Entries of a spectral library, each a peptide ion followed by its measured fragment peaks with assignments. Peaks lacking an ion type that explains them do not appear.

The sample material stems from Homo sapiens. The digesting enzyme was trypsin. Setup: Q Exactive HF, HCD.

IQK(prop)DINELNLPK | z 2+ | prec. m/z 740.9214
129.103 -> I=25 y1-H2O, 147.114 -> I=15 y1, 225.123 -> I=34 b2-NH3, 226.156 -> I=18 y2-H2O, 242.150 -> I=70 b2, 244.166 -> I=100 y2, 357.178 -> I=10 int(INE), 357.251 -> I=14 y3
413.242 -> I=12 int(K(prop)DI), 426.272 -> I=33 b3, 471.296 -> I=22 y4, 541.300 -> I=14 b4, 584.383 -> I=18 y5, 620.358 -> I=15 y10^2, 675.378 -> I=42 y11-H2O^2, 713.420 -> I=14 y6
731.915 -> I=10 prec-H2O^2, 827.467 -> I=38 y7, 940.555 -> I=25 y8, 1055.574 -> I=64 y9, 1239.699 -> I=96 y10
ID confidence: probable, 90%

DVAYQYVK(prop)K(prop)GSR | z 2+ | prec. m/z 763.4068
136.076 -> I=36 Imm-Y, 175.120 -> I=15 y1, 187.109 -> I=54 a2, 207.113 -> I=18 int(AY-CO), 215.103 -> I=72 b2, 235.108 -> I=10 int(AY), 262.151 -> I=6 y2, 286.141 -> I=70 b3
292.130 -> I=23 int(YQ), 319.174 -> I=33 y3, 363.167 -> I=12 int(AYQ), 369.251 -> I=4 int(K(prop)K(prop)), 421.211 -> I=5 a4, 449.205 -> I=9 b4, 455.192 -> I=5 int(YQY), 503.296 -> I=32 y4
530.304 -> I=24 y8-H2O^2, 687.418 -> I=57 y5, 740.322 -> I=4 b6, 786.487 -> I=53 y6, 949.550 -> I=100 y7, 1059.602 -> I=4 y8-H2O, 1060.586 -> I=15 y8-NH3, 1077.609 -> I=60 y8
1240.671 -> I=29 y9, 1311.705 -> I=17 y10
ID confidence: probable, 90%

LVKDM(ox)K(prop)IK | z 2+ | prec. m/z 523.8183
84.082 -> I=48 Imm-K-NH3, 86.097 -> I=80 Imm-L/I, 104.053 -> I=5 Imm-M, 129.103 -> I=100 y1-H2O, 130.087 -> I=13 y1-NH3, 147.113 -> I=31 y1, 185.166 -> I=96 a2, 213.160 -> I=22 b2
228.171 -> I=10 int(VK), 260.196 -> I=5 y2, 343.199 -> I=4 int(VKD), 385.743 -> I=23 y6-CH4SO^2, 409.229 -> I=14 y6-NH3^2, 417.742 -> I=79 y6^2, 435.274 -> I=9 y7-CH4SO^2, 444.316 -> I=4 y3
447.189 -> I=4 int(DM(ox)K(prop)), 456.282 -> I=5 b4, 467.276 -> I=36 y7^2, 491.820 -> I=32 prec-CH4SO^2, 527.353 -> I=7 y4-CH4SO, 591.356 -> I=12 y4, 642.386 -> I=22 y5-CH4SO, 688.373 -> I=9 y5-H2O
706.381 -> I=38 y5, 770.480 -> I=44 y6-CH4SO, 787.438 -> I=5 b6, 834.478 -> I=64 y6, 869.548 -> I=4 y7-CH4SO, 933.547 -> I=8 y7
ID confidence: probable, 90%